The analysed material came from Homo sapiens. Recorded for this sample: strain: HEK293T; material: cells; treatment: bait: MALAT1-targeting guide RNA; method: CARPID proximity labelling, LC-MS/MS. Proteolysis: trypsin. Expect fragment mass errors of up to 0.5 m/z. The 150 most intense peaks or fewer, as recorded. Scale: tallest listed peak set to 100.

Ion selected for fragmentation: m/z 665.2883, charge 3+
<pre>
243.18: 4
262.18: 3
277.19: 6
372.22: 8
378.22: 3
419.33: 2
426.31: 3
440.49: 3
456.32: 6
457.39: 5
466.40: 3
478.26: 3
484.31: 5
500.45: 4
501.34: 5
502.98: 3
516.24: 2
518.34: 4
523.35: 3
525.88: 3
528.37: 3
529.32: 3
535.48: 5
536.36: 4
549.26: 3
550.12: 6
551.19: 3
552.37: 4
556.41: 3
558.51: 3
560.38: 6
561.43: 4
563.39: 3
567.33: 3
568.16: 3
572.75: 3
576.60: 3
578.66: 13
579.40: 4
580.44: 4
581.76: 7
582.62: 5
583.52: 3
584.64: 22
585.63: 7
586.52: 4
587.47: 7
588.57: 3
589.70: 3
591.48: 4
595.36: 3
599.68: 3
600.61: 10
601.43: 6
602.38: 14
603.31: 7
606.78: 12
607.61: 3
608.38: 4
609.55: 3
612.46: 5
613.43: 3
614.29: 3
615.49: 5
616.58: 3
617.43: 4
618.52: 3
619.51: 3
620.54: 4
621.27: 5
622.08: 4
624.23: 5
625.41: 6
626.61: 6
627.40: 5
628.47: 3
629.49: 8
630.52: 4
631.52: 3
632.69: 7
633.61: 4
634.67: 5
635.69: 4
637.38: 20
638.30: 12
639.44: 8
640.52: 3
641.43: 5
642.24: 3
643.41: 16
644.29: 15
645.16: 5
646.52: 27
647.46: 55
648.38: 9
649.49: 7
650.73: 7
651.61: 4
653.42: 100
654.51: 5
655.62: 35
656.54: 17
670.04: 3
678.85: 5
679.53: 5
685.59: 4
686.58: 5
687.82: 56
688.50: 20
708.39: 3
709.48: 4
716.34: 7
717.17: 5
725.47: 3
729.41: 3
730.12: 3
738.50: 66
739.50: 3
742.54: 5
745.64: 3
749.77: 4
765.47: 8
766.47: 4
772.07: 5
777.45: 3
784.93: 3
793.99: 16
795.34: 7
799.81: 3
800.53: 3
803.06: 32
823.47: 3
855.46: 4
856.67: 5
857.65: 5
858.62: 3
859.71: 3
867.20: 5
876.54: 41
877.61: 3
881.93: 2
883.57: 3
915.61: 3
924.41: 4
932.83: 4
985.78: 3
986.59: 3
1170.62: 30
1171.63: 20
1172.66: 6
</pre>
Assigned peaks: y2 262.18, y4 478.26, y7 795.34, y12^2 687.82, y13^2 738.50, y14^2 803.06, y15^2 876.54, y15^3 584.64, b2 243.18, b10^2 600.61, y14-18^2 793.99, b3-18 372.22, b5-18 602.38
Leading candidate: ELFQ(deam)TPDHTEESTTDDK (90%)
PTMs: deamidation on Q4
Calculated monoisotopic mass: 1992.8436 Da
Explained intensity: 24%
Backbone bonds with an ion: 7 of 16
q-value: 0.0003
From protein: Proliferation marker protein Ki-67 (MKI67, P46013)
Protein's organism: Homo sapiens
Measured neutral mass: 1992.843 Da